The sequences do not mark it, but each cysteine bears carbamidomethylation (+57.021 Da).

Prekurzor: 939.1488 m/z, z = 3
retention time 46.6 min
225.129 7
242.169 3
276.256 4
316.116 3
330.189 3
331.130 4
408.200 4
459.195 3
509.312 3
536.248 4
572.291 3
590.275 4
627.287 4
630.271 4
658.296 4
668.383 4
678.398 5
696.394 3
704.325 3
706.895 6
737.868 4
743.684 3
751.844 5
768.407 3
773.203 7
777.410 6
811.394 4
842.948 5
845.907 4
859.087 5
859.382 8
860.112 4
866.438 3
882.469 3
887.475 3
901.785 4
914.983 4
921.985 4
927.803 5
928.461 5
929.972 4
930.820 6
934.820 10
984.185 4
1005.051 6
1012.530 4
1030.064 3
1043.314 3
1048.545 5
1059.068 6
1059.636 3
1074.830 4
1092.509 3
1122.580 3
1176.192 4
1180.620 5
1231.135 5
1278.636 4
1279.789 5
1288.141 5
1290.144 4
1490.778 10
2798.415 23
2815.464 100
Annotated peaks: 914.983 = y15++; 1122.580 = y19++; 859.382 = b8; 1012.530 = b18++; 1092.509 = b19++ +C; 1278.636 = y22-H2O++
Putative peptide: LQNTDEGTQPVEKLEIVECDLEKK
Estimated confidence: about even
Observed mass: 2814.425 Da

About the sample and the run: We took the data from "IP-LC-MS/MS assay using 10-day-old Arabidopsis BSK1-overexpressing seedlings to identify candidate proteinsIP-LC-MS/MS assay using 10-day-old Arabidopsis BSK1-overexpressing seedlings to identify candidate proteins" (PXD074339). Material from Arabidopsis thaliana was analysed. Experimental condition: material: seedlings; time: 10 days; extract: anti-GFP immunoprecipitation. The protease used was trypsin. Fragmentation: CID; instrument: timsTOF Pro.